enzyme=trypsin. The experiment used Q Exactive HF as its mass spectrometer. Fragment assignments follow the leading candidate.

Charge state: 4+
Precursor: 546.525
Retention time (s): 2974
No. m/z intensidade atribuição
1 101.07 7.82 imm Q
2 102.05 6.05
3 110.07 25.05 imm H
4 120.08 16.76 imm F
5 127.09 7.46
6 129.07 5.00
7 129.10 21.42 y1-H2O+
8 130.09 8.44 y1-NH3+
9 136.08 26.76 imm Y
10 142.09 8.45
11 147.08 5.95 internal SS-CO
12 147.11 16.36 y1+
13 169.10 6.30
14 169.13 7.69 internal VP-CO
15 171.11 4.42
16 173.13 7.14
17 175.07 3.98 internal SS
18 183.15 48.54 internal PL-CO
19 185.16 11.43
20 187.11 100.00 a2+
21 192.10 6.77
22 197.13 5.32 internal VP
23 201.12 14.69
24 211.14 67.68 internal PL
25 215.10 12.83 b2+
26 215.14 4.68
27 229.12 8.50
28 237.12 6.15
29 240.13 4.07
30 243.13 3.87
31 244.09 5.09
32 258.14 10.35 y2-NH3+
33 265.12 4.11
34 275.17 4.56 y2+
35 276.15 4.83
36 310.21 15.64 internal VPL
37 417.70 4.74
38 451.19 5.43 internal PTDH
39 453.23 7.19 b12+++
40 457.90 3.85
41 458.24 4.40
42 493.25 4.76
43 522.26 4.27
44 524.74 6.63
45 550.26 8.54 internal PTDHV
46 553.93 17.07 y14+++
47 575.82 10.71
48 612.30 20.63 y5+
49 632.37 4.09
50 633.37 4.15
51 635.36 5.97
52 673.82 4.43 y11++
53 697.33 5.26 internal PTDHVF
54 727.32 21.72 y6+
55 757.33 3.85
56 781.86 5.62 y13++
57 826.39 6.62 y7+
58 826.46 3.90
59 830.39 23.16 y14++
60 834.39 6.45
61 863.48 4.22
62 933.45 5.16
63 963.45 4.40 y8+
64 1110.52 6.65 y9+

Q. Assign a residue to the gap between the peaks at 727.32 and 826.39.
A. For a gap of 99.07, the match is valine (V), with residue mass 99.07.

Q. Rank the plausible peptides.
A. DVPLVPTDHVFHVN[Deamidated]SSYQK (confidence 98%)

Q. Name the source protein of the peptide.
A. Aspartate aminotransferase (LOC116291719, A0A6P8HQA5, Actinia tenebrosa), residues 10 to 28.

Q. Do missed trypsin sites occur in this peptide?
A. None.

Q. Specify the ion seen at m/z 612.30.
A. m/z 612.30 corresponds to y5+, i.e. the last 5 residues (SSYQK), charge 1+.